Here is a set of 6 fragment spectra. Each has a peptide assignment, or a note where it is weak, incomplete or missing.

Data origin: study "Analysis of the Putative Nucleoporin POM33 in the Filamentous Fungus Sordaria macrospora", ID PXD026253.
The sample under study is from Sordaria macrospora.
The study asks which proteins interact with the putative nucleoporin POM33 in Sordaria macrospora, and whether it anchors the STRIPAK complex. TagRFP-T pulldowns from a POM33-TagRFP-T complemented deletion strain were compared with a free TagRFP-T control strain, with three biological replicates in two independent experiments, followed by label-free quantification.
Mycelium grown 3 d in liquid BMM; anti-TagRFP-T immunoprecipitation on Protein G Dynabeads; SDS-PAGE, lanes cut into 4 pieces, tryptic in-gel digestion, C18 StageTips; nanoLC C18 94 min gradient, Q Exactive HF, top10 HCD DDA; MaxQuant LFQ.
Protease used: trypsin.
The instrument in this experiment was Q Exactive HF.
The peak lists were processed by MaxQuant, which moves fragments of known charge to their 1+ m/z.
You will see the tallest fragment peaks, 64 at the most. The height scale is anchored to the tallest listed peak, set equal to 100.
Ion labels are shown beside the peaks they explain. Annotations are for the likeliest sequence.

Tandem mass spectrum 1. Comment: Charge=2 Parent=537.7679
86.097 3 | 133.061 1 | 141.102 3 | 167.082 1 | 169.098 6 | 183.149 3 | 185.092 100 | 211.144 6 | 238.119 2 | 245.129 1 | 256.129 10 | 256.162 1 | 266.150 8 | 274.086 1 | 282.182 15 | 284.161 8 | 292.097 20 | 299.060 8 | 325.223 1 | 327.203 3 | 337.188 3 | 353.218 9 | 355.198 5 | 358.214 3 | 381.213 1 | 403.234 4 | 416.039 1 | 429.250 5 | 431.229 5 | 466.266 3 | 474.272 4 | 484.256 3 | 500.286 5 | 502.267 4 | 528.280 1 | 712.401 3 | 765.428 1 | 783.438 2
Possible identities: no peptide assigned

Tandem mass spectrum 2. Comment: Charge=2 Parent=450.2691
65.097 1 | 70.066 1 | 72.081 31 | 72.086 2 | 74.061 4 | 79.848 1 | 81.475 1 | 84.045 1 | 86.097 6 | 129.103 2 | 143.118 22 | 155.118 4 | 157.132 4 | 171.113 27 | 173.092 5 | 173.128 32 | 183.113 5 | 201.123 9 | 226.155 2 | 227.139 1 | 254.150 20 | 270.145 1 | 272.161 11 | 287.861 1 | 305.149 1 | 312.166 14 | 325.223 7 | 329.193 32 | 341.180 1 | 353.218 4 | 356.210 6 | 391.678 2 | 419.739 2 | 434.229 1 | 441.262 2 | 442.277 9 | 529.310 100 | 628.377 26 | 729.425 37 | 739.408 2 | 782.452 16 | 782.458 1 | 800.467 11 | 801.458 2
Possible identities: no peptide assigned

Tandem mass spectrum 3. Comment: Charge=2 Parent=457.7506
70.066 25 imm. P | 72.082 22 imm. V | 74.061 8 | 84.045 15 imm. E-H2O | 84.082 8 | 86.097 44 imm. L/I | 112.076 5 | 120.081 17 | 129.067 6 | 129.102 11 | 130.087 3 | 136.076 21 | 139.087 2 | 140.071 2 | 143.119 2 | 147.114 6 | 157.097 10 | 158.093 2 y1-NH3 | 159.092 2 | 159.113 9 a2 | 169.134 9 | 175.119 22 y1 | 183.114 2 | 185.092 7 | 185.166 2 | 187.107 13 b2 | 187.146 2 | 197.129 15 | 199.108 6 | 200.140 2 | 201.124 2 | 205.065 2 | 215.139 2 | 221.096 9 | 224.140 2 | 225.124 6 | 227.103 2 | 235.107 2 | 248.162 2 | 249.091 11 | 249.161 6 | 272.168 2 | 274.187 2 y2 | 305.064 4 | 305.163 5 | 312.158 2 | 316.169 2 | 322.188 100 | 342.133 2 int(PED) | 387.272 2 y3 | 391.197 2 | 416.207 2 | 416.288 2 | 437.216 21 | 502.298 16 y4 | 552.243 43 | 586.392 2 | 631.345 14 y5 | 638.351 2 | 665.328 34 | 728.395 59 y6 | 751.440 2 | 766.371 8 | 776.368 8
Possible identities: {"VSPEDIVR": "probable"}
Modified residues: none | Calculated mass: 913.4869 Da | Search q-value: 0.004 | From protein: Eukaryotic translation initiation factor 2 subunit alpha (SMACR_00938, A0A8S8ZPQ3) | Protein positions: 90-97

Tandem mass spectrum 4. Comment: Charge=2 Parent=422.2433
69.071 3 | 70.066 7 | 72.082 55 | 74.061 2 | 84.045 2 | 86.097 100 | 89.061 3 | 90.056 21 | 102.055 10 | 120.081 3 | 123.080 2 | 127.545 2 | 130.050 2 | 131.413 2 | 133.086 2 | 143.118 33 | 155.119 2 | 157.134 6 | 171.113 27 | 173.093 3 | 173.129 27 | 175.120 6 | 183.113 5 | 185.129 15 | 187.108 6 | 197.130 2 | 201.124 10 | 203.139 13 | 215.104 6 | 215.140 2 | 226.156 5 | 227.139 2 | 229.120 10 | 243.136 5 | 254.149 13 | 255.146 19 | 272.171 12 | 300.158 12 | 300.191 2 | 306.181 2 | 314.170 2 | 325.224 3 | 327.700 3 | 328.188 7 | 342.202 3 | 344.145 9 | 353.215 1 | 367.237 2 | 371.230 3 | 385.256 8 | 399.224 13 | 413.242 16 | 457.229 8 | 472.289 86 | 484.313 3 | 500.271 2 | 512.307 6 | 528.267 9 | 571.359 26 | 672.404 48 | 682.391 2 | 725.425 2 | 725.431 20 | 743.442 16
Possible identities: no reliable match

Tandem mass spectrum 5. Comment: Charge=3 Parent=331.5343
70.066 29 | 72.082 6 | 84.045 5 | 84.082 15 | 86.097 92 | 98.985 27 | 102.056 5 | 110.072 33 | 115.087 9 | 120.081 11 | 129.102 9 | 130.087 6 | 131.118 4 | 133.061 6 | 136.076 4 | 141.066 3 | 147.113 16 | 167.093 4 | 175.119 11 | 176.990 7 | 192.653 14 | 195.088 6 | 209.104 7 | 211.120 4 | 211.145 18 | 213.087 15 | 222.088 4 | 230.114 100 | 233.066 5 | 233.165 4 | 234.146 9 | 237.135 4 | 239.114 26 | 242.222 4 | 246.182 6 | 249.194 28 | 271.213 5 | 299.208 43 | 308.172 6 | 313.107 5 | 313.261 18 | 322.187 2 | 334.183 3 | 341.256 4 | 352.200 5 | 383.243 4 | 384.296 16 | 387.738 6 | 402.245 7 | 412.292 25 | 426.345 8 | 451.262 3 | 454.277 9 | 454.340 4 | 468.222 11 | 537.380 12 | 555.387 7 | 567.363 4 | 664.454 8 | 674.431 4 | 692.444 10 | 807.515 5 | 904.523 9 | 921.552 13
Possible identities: no confident match

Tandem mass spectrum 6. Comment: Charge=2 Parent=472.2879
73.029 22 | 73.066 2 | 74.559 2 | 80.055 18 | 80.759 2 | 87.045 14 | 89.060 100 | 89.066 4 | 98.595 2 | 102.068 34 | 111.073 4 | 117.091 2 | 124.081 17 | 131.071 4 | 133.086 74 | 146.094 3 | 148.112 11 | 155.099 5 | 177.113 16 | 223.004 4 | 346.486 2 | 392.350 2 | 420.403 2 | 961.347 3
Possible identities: no confident match